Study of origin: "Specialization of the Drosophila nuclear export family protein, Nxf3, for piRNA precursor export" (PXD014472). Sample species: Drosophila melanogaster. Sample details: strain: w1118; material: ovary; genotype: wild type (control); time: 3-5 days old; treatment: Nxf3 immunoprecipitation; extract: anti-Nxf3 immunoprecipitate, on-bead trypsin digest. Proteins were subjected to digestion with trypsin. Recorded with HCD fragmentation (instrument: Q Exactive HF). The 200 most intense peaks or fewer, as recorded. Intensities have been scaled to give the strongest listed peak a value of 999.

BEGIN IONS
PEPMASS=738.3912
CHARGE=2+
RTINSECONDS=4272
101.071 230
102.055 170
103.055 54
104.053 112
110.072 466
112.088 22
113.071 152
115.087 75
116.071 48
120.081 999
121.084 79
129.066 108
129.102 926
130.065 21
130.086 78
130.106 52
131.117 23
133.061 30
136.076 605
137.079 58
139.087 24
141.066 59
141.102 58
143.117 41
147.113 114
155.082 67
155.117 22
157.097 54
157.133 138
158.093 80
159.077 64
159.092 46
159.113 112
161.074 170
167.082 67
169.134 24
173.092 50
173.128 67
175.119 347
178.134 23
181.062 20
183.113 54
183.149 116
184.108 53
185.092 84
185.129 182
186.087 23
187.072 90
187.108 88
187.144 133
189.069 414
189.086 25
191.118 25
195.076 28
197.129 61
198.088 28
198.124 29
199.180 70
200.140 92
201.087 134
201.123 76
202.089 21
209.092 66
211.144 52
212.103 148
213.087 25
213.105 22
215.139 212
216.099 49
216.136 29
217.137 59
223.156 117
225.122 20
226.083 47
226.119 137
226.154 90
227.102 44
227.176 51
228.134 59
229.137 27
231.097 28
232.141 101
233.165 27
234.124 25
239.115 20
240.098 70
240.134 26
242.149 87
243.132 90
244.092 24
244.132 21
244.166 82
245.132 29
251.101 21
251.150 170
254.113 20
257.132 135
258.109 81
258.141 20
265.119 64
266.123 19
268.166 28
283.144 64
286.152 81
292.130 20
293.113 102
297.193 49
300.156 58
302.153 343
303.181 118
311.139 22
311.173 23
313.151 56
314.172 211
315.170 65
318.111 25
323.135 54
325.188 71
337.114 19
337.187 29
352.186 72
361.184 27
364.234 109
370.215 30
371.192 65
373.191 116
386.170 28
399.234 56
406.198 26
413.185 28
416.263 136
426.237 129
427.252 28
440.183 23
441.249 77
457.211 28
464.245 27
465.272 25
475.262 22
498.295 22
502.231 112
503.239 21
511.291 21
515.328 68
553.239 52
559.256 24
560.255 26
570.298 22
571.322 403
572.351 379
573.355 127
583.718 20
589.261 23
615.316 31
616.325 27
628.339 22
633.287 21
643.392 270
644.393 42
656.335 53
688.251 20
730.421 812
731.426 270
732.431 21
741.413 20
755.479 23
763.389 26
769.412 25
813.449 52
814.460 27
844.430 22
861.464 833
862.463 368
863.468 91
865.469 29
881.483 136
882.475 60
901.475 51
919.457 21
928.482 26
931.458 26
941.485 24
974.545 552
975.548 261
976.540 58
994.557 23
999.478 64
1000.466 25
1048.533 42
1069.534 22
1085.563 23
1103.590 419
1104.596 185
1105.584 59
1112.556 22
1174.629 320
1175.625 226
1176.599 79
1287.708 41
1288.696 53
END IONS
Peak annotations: 175.119 = y1 | 303.181 = y2 | 416.263 = y3 | 515.328 = y4 | 572.351 = y5 | 643.392 = y6 | 730.421 = y7 | 861.464 = y8 | 974.545 = y9 | 1103.590 = y10 | 1174.629 = y11 | 1287.708 = y12 | 189.069 = b2 | 302.153 = b3 | 373.191 = b4 | 502.231 = b5 | 615.316 = b6 | 158.093 = y1-17 | 286.152 = y2-17 | 399.234 = y3-17 | 844.430 = y8-17 | 161.074 = a2 | 198.088 = internal-SAG-18 | 216.099 = internal-SAG | 228.134 = internal-AGV | 314.172 = internal-LAE | 101.071 = immonium Q | 102.055 = immonium E | 104.053 = immonium M | 112.088 = immonium R-17 | 573.355 = y5+i | 644.393 = y6+i | 731.426 = y7+i | 732.431 = y7+2i | 862.463 = y8+i | 863.468 = y8+2i | 975.548 = y9+i | 1104.596 = y10+i | 1175.625 = y11+i
Proposed peptides:
  GMLAELMSAGVLQR (0.99)
Modifications: none | Chemical formula: C62H110N18O19S2 | Monoisotopic mass: 1474.7636 Da | Precursor mass error: +2.9 ppm | Matched intensity: 41% | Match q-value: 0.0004 | From protein: LD24646p (pch2, Q8SX76) | Protein positions: 326-339 | Order not fixed by the main ion series: G1-M2